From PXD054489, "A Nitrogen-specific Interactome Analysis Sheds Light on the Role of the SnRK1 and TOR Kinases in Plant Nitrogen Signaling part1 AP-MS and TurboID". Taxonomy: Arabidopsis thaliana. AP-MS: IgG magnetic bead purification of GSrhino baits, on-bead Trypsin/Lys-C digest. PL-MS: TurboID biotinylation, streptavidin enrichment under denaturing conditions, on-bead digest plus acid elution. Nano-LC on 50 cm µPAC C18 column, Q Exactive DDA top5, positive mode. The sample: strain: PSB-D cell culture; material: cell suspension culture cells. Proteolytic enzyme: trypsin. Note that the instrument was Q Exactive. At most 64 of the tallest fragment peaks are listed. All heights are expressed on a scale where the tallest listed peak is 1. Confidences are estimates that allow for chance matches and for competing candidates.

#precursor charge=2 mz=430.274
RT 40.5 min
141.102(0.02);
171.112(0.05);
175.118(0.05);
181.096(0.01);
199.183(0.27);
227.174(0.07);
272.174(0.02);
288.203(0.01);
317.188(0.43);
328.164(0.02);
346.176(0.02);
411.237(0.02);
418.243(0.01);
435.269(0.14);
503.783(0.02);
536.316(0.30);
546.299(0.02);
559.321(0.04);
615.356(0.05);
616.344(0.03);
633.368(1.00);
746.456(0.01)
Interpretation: ILPTFLR 99%
Calculated mass: 858.5327 Da; Matched intensity: 82%; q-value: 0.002; Neutral mass: 858.533 Da; Specificity: one end was not made by the enzyme
Fragment ions: y1 (175.118), b2 (227.174), y2 (288.203), y5(2+) (317.188), internal-PTF-18 (328.164), internal-PTF (346.176), y3-17 (418.243), y3 (435.269), y4 (536.316), y5-18 (615.356), y5-17 (616.344), y5 (633.368), y6 (746.456)